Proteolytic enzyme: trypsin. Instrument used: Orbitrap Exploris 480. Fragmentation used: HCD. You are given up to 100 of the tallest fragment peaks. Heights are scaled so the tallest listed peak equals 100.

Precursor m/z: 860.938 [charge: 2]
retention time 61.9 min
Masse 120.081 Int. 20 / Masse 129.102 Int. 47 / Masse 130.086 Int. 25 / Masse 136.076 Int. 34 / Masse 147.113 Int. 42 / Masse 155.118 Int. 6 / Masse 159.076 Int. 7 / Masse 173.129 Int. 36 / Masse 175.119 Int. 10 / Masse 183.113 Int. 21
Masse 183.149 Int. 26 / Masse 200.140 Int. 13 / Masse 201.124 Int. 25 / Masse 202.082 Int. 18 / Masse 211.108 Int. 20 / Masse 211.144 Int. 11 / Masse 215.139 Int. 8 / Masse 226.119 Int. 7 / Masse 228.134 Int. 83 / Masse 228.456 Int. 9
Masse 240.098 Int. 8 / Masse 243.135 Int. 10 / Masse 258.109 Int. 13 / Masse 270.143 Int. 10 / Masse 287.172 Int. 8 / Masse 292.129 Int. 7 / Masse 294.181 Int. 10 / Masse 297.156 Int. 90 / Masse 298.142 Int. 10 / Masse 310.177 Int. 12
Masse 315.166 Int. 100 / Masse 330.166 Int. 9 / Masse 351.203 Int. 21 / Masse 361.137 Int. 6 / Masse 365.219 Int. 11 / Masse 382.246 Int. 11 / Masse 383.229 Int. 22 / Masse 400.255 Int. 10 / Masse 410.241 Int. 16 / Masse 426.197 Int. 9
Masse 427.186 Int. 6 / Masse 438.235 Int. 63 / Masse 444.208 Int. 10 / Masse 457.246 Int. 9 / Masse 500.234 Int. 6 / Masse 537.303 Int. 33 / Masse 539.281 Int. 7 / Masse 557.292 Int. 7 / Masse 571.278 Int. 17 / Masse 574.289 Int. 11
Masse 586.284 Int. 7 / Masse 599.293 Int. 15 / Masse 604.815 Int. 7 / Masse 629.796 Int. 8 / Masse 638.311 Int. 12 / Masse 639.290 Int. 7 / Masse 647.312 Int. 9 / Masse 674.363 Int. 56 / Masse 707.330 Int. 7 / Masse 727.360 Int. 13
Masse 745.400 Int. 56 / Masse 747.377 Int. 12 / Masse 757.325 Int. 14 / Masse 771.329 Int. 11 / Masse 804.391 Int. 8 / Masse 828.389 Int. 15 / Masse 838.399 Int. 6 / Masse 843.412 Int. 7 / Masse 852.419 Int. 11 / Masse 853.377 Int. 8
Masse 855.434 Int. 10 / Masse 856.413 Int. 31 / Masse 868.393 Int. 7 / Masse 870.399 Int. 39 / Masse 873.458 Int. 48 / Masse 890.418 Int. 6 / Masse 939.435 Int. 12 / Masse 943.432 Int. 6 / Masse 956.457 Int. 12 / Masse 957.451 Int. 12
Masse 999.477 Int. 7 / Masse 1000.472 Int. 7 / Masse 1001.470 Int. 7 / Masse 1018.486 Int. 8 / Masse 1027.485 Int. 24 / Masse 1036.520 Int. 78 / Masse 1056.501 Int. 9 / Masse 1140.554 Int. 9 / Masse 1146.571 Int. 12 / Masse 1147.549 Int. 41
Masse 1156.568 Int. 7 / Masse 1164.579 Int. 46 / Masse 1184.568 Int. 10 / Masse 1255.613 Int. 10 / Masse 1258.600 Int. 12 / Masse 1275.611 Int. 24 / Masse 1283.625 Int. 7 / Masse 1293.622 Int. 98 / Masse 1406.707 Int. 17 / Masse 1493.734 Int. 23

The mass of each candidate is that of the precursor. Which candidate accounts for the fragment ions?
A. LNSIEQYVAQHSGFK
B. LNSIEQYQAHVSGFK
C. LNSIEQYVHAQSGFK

Answer B: LNSIEQYQAHVSGFK. Count the b and y ions that match: 18 for A, 20 for B and 17 for C.

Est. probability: 99%
Identified fragments: {"y(1)": 147.113, "y(2)": 294.181, "y(3)": 351.203, "y(4)": 438.235, "y(5)": 537.303, "y(6)": 674.363, "y(7)": 745.400, "y(8)": 873.458, "y(9)": 1036.520, "y(10)": 1164.579, "y(11)": 1293.622, "y(11)++": 647.312, "y(12)": 1406.707, "y(13)": 1493.734, "y(13)++": 747.377, "y(14)++": 804.391, "b(2)": 228.134, "b(3)": 315.166, "b(5)": 557.292, "b(10)": 1184.568, "y(1)-H2O": 129.102, "y(1)-NH3": 130.086, "y(10)-H2O": 1146.571, "y(10)-NH3": 1147.549, "y(11)-H2O": 1275.611, "y(11)-H2O++": 638.311, "b(2)-NH3": 211.108, "b(3)-H2O": 297.156, "b(3)-NH3": 298.142, "b(4)-H2O": 410.241, "b(5)-H2O": 539.281, "a(2)": 200.140, "a(3)": 287.172, "a(10)": 1156.568, "precursor-NH3++": 852.419, "int(SI-CO)": 173.129, "int(SI-H2O)": 183.113, "int(SI)": 201.124, "int(NS)": 202.082, "int(IE-CO)": 215.139, "int(EQ-H2O)": 240.098, "int(IE)": 243.135, "int(EQ)": 258.109, "int(QY)": 292.129, "int(SIE)": 330.166, "int(NSIE)": 444.208, "Imm-F": 120.081, "Imm-Y": 136.076}